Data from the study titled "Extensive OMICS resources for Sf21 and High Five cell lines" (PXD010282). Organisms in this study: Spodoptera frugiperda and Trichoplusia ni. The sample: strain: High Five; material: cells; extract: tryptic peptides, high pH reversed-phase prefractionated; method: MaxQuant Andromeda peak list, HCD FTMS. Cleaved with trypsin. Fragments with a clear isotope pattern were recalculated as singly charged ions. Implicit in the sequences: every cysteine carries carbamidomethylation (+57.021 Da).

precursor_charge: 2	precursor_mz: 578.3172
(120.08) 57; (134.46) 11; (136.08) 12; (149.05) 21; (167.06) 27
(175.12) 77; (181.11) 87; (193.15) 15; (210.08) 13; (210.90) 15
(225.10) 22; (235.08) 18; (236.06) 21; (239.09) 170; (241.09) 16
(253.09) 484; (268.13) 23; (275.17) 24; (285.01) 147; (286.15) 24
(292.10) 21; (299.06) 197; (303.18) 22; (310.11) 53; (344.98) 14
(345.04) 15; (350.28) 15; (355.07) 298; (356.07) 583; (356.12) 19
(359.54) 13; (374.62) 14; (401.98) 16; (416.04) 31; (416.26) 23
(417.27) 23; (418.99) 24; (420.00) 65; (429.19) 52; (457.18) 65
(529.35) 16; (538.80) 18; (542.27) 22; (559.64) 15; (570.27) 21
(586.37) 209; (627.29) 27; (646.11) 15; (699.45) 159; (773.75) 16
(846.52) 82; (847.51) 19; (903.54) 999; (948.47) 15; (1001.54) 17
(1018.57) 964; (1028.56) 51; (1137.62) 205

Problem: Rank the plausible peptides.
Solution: HDGFLGILQR (prob. 0.99)

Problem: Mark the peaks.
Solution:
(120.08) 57 imm. F; (134.46) 11 unassigned; (136.08) 12 unassigned; (149.05) 21 unassigned; (167.06) 27 unassigned
(175.12) 77 y1; (181.11) 87 unassigned; (193.15) 15 unassigned; (210.08) 13 unassigned; (210.90) 15 unassigned
(225.10) 22 a2; (235.08) 18 b2-H2O; (236.06) 21 unassigned; (239.09) 170 unassigned; (241.09) 16 unassigned
(253.09) 484 b2; (268.13) 23 unassigned; (275.17) 24 unassigned; (285.01) 147 unassigned; (286.15) 24 y2-NH3
(292.10) 21 b3-H2O; (299.06) 197 unassigned; (303.18) 22 y2; (310.11) 53 b3; (344.98) 14 unassigned
(345.04) 15 unassigned; (350.28) 15 unassigned; (355.07) 298 unassigned; (356.07) 583 unassigned; (356.12) 19 unassigned
(359.54) 13 unassigned; (374.62) 14 unassigned; (401.98) 16 unassigned; (416.04) 31 unassigned; (416.26) 23 y3
(417.27) 23 unassigned; (418.99) 24 unassigned; (420.00) 65 unassigned; (429.19) 52 a4; (457.18) 65 b4
(529.35) 16 y4; (538.80) 18 unassigned; (542.27) 22 a5; (559.64) 15 unassigned; (570.27) 21 b5
(586.37) 209 y5; (627.29) 27 b6; (646.11) 15 unassigned; (699.45) 159 y6; (773.75) 16 unassigned
(846.52) 82 y7; (847.51) 19 unassigned; (903.54) 999 y8; (948.47) 15 unassigned; (1001.54) 17 y9-NH3
(1018.57) 964 y9; (1028.56) 51 unassigned; (1137.62) 205 unassigned